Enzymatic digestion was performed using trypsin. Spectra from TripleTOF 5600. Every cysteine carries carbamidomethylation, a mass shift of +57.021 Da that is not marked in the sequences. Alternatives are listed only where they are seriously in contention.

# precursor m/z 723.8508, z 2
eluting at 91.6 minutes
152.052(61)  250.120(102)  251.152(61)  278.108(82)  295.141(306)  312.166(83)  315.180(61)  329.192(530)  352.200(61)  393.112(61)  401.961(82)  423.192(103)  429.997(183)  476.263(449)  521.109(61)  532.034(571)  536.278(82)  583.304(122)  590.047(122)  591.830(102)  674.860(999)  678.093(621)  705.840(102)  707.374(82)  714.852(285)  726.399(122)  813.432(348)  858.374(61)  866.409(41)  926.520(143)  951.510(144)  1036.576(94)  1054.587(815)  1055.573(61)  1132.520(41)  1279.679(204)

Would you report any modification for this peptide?
Yes, this peptide has phosphorylation on S1.

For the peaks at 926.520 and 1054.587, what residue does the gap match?
Gap of 128.067 observed, consistent with residue mass 128.059 for glutamine (Q).

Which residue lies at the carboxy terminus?
Arginine (R).

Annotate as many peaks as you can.
329.192: y3 +PGR, 476.263: y4 +F, 726.399: y6 +HL, 813.432: y7 +S, 926.520: y8 +L, 1054.587: y9 +Q, 591.830: y10^2+ +Q, 1279.679: y11 +P, 393.112: b3 +S(+79.97)PQ, 312.166: y3-NH3, 1036.576: y9-H2O, 583.304: y10-NH3^2+, 295.141: b3-H3PO4, 423.192: b4-H3PO4, 536.278: b5-H3PO4, 674.860: prec-H3PO4^2+, 714.852: prec-H2O^2+

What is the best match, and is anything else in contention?
* S(+79.97)PQQLSHLFPGR (near certain, 99%)